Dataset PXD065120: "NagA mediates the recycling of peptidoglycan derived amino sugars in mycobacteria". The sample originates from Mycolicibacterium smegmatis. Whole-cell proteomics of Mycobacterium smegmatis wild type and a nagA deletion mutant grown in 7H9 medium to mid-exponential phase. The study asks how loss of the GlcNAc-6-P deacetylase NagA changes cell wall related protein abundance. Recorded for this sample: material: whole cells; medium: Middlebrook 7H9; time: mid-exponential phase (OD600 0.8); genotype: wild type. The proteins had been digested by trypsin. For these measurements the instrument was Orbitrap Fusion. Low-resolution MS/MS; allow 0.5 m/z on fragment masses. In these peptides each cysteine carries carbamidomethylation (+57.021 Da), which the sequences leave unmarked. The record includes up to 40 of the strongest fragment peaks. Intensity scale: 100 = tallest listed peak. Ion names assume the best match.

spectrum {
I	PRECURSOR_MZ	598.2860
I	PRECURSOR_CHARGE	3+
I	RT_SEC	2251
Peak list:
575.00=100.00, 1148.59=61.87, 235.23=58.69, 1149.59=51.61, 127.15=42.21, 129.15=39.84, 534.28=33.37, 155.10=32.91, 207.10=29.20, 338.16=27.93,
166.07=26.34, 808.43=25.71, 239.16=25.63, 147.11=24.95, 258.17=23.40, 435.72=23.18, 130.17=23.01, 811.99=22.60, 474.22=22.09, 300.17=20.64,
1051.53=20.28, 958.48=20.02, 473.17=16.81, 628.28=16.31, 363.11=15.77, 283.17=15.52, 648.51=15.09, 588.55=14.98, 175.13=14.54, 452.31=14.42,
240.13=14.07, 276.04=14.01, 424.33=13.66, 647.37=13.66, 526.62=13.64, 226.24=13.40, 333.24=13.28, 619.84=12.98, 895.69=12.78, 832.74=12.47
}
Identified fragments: 147.11 is y1 +K, 276.04 is y2 +E, 333.24 is y3 +G, 239.16 is y5^2 +GS, 534.28 is y6 +G, 647.37 is y7 +I, 1051.53 is y10 +PFC, 526.62 is y10^2, 1148.59 is y11 +P, 575.00 is y11^2, 155.10 is b2 +GP, 283.17 is b3 +Q, 129.15 is y1-H2O, 258.17 is y2-H2O, 628.28 is b6-NH3, 127.15 is a2, 1149.59 is y11 M+1
Potential peptides:
1) GPQQPHPPFCIGGSGEK (almost certain)
Modifications: only the fixed ones | Precursor mass error: -0.0 ppm | Explained intensity: 54% | Precursor neutral mass: 1791.836 Da | Order taken from the database: G1-P2, Q4-H6, P8-C10, G13-S14